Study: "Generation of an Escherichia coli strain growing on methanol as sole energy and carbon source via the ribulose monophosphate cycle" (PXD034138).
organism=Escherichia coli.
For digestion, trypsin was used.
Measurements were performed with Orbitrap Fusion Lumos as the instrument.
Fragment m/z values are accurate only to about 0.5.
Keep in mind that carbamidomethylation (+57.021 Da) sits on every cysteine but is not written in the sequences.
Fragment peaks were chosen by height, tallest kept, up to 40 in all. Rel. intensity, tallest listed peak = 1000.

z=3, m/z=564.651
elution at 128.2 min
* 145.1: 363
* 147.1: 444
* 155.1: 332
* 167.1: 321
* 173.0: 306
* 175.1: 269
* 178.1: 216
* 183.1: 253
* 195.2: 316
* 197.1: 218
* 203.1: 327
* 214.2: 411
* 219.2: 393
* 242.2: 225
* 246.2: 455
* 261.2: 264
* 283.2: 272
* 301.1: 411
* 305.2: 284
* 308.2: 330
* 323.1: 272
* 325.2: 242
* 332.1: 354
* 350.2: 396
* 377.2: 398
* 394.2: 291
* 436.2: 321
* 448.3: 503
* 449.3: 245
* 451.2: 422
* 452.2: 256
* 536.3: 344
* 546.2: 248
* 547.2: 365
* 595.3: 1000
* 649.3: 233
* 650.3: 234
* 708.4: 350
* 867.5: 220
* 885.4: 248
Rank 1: ATQIKVEDVLFAMVK
ID confidence: 0.99
Not ruled out: none
Modifications: none | Chemical formula: C77H130N18O22S | Intensity explained: 41% | Bond coverage: 9 of 14 | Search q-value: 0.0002 | Species: Escherichia coli | Precursor neutral mass: 1690.931 Da | Order not shown by the fragments: A1-T2, I4-D8
Matched peaks:
y1: 147.1
y2: 246.2
y3: 377.2
y4: 448.3
y5: 595.3
y6: 708.4
b2: 173.0
b3: 301.1
b8: 885.4
b2-H2O: 155.1
b3-H2O: 283.2
b8-H2O: 867.5
b12-H2O 2+: 649.3
a2: 145.1